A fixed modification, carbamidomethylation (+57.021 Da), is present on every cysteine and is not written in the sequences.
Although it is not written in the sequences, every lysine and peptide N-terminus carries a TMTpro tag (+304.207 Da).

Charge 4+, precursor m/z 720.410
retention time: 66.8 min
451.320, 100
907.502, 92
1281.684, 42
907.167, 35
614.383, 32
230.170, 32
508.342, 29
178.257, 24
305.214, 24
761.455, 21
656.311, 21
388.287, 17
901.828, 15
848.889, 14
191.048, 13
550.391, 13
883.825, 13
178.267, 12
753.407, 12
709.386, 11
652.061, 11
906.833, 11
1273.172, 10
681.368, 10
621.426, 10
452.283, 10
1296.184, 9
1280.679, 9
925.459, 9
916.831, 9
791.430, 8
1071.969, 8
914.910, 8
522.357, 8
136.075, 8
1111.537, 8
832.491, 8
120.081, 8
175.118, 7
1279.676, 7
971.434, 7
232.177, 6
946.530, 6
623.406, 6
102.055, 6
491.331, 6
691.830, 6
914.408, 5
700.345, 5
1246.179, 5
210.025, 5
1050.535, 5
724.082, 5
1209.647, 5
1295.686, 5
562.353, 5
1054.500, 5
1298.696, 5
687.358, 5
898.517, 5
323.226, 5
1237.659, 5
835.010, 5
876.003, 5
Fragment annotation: 451.320 (y1), 508.342 (y2), 621.426 (y3), 835.010 (y9++), 652.061 (y11+++), 724.082 (y13+++), 452.283 (b1), 709.386 (b3), 925.459 (b5), 1054.500 (b6), 753.407 (b13+++), 102.055 (E immonium), 120.081 (F immonium), 305.214 (intact tag)
ID: FQESEERPKLFEELGK
How sure: secure
Modifications: only the fixed ones
Molecular formula: C112[13C]21H211N25[15N]6O38
Theoretical neutral mass: 2877.6058 Da
Intensity explained: 28%
Cleavages seen: 8 of 15
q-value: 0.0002

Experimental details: The sample was taken from Mus musculus. Sample details: material: heart. The peptides result from digestion with trypsin. The peptide ions were fragmented by HCD; the mass spectrometer was Orbitrap Fusion Lumos.